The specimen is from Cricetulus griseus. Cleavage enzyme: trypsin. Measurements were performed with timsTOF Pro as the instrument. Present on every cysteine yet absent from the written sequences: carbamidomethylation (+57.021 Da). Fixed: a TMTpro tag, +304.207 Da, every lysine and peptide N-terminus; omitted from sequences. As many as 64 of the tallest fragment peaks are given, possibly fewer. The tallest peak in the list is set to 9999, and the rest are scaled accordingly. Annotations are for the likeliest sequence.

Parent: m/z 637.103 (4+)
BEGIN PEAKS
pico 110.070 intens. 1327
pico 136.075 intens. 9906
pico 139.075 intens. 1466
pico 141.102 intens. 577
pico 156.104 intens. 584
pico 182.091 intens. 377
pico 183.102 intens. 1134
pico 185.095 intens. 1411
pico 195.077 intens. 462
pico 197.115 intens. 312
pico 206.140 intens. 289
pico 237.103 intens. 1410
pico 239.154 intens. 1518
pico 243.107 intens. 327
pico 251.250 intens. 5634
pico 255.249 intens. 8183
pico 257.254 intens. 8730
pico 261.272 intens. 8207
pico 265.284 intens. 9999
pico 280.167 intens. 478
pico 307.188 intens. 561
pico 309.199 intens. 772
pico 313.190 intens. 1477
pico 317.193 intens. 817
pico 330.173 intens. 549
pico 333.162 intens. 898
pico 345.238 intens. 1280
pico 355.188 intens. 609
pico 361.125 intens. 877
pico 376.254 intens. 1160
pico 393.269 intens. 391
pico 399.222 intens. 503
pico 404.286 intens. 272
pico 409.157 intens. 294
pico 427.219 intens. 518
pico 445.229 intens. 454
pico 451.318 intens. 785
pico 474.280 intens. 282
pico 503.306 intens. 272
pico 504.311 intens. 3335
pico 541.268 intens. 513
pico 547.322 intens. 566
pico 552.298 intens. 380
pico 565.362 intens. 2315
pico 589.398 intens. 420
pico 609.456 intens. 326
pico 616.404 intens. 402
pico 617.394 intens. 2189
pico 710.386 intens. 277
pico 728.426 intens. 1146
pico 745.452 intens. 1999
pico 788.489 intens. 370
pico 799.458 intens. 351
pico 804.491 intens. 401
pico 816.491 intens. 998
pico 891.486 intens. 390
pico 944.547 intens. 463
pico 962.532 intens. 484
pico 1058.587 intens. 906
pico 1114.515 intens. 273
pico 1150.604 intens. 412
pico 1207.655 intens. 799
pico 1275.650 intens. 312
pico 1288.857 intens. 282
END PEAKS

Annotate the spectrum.
- 451.318: y1+
- 565.362: y2+
- 728.426: y3+
- 891.486: y4+
- 962.532: y5+
- 376.254: b1+
- 504.311: b2+
- 617.394: b3+
- 745.452: b4+
- 816.491: b5+
- 944.547: b6+
- 1058.587: b7+
- 799.458: b5-NH3+
- 589.398: a3+
- 788.489: a5+
- 427.219: internal PSIE
- 136.075: Y immonium

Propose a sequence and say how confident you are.
AQIQAQNPSIEVAYYNK
Confidence: 0.99
Alternative assignments: none close

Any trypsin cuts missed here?
No.

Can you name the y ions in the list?
y1, y2, y3, y4 and y5.

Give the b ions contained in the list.
b1, b2, b3, b4, b5, b6 and b7.

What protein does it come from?
Sidoreflexin (Sfxn3, G3IDB0), residues 303 to 319.